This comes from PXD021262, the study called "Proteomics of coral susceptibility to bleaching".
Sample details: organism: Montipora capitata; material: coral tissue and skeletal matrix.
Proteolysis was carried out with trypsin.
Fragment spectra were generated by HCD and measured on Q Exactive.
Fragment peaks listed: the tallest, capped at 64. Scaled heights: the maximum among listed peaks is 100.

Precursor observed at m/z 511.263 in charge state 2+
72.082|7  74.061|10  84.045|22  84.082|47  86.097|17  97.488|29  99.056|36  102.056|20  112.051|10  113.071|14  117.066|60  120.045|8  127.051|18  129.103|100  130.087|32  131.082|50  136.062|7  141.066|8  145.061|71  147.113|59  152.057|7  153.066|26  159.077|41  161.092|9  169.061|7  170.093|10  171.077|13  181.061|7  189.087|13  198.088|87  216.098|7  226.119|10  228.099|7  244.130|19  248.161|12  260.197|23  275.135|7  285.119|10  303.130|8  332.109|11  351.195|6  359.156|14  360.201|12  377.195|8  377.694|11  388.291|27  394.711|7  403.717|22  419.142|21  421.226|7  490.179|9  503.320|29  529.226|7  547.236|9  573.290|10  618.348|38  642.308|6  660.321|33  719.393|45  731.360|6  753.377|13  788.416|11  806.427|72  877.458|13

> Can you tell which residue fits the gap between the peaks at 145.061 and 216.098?
A difference of 71.037 is observed; it matches alanine (A), residue mass 71.037.

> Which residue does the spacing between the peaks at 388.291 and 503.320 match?
The gap equals 115.029 and corresponds to aspartate (D), which has a residue mass of 115.027.

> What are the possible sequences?
GSASTDDKLK [firm]

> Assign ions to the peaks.
y(1) 147.11, y(2) 260.20, y(3) 388.29, y(4) 503.32, y(5) 618.35, y(6) 719.39, y(6)(2+) 360.20, y(7) 806.43, y(7)(2+) 403.72, y(8) 877.46, b(2) 145.06, b(3) 216.10, b(4) 303.13, y(1)-18 129.10, y(1)-17 130.09, y(6)-18(2+) 351.20, y(7)-18 788.42, y(7)-18(2+) 394.71, b(2)-18 127.05, b(3)-18 198.09, b(4)-18 285.12, a(2) 117.07, a(4) 275.14, int. SA-28 131.08, int. SA-18 141.07, int. SA 159.08, int. ST-28 161.09, int. ST-18 171.08, int. ST 189.09, int. DK 244.13, int. TDD 332.11, int. DDK 359.16, int. STDD 419.14, imm. T 74.06, imm. K-17 84.08, imm. L/I 86.10